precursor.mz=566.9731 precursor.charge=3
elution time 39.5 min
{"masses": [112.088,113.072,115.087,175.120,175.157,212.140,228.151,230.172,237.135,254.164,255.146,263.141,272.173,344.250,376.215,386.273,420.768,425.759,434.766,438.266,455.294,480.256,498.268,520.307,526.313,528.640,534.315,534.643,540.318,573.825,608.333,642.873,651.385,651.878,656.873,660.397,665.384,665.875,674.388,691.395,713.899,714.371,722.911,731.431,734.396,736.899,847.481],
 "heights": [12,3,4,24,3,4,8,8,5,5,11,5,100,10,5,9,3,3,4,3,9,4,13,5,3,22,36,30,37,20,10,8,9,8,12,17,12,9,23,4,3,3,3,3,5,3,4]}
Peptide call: (+229.16)-RS(+79.97)PLGQPRPEPR
Posterior probability: 99%
Other candidates: none found
Chemical formula: C67[13C]4H121N23[15N]O22P | Calculated mass: 1697.8929 Da | Error: +2.7 ppm | Share of listed intensity explained: 54% | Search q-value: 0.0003 | From protein: Dendrin (Ddn, Q80TS7) | Species: Mus musculus | Observed mass: 1697.897 Da
Annotated peaks: y2 at 272.173; precursor-H3PO4 3+ at 534.315; y1 at 175.120; y10 2+ at 573.825; y4 at 498.268; b10-H3PO4 2+ at 665.384; imm(R-NH3) at 112.088; y2-NH3 at 255.146; y11-H3PO4 2+ at 608.333; b2-H3PO4 at 455.294; b1 at 386.273; tag ion at 230.172; b2-H3PO4 2+ at 228.151; y6-NH3 at 734.396; y6 2+ at 376.215; y4-H2O at 480.256; b10 2+ at 714.371; b6-H3PO4 2+ at 425.759

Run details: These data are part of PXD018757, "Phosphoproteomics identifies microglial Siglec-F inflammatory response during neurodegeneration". The sample was prepared from Mus musculus. Sample details: method: TMT labelled, phosphopeptide enrichment, LC-MS/MS. enzyme=trypsin. Fragmentation = HCD.